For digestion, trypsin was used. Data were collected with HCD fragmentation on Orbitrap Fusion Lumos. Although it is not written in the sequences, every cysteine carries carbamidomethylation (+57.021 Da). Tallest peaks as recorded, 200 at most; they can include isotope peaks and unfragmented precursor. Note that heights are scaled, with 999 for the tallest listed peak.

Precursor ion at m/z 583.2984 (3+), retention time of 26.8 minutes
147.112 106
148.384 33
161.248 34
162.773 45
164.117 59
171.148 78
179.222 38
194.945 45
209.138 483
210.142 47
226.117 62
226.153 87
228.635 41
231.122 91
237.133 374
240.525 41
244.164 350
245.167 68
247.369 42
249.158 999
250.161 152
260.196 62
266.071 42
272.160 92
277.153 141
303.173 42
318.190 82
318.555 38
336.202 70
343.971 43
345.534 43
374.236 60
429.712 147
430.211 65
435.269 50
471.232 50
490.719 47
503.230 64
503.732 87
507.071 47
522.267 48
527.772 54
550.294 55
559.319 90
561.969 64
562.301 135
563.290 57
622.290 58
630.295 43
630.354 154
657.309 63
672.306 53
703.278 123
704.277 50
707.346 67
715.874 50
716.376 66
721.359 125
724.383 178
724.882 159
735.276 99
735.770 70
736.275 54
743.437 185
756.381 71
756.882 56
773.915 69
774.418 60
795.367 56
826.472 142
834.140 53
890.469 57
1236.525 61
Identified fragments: {"147.112": "y1", "260.196": "y2", "374.236": "y3", "559.319": "y5", "630.354": "y6", "743.437": "y7", "890.469": "y8", "657.309": "y12(2+)", "756.381": "y14(2+)", "237.133": "b2", "336.202": "b3", "435.269": "b4", "550.294": "b5", "721.359": "b7", "429.712": "b8(2+)", "503.230": "b9(2+)", "826.472": "y8-CH4SO", "724.383": "y14-CH4SO(2+)", "318.190": "b3-H2O", "209.138": "a2", "561.969": "precursor-CH4SO(3+)", "210.142": "a2 isotope", "430.211": "b8(2+) isotope", "724.882": "y14-CH4SO(2+) isotope", "756.882": "y14(2+) isotope"}
Top hit: HVVVDGNHM[+15.9949]LAGQNLK
ID confidence: 0.99
Elemental formula: C74H122N24O23S
Error: -5.8 ppm
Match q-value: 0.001
Neutral mass: 1746.873 Da